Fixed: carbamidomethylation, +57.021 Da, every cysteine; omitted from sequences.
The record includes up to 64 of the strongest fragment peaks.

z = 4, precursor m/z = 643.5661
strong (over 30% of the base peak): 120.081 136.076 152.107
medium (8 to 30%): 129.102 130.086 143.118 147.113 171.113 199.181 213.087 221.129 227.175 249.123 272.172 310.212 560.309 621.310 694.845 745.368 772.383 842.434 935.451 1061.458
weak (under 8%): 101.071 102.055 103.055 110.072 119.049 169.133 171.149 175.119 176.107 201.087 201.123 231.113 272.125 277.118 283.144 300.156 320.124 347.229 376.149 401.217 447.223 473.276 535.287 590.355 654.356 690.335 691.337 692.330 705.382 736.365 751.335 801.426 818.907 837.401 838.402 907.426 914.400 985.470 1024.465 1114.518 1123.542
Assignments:
y1 +K 147.113
y3 +TV 347.229
y5 +KD 590.355
y6 +D 705.382
y7 +H 842.434
y9++ +VQ 535.287
y11++ +GD 621.310
y12++ +F 694.845
y13++ +T 745.368
y14++ +F 818.907
b2 +IK[Crotonyl] 310.212
b3 +Y 473.276
b4 +S 560.309
b6 +PD 772.383
b7 +Y 935.451
y1-H2O 129.102
y1-NH3 130.086
y13-H2O++ 736.365
internal-TV 201.123
internal-PD 213.087
internal-FT-CO 221.129
internal-FT-H2O 231.113
internal-FT 249.123
internal-GDV 272.125
internal-FGD 320.124
internal-PDY 376.149
internal-K[Crotonyl]YS 447.223
immonium Q 101.071
immonium H 110.072
immonium F 120.081
immonium Y 136.076
Peptide: IK[Crotonyl]YSPDYFTFGDVQHDKDTVK
Estimated confidence: 99%
Other candidates: none close
PTMs: crotonylation on K2
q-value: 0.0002
From protein: Glucans biosynthesis protein G (mdoG, P67556)

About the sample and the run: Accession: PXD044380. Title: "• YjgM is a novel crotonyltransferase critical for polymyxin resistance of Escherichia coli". Source organism: Escherichia coli. Recorded for this sample: material: whole-cell protein; genotype: wild type; extract: crotonyl-lysine peptide enrichment. The digest was prepared with trypsin. These are HCD spectra acquired on Q Exactive.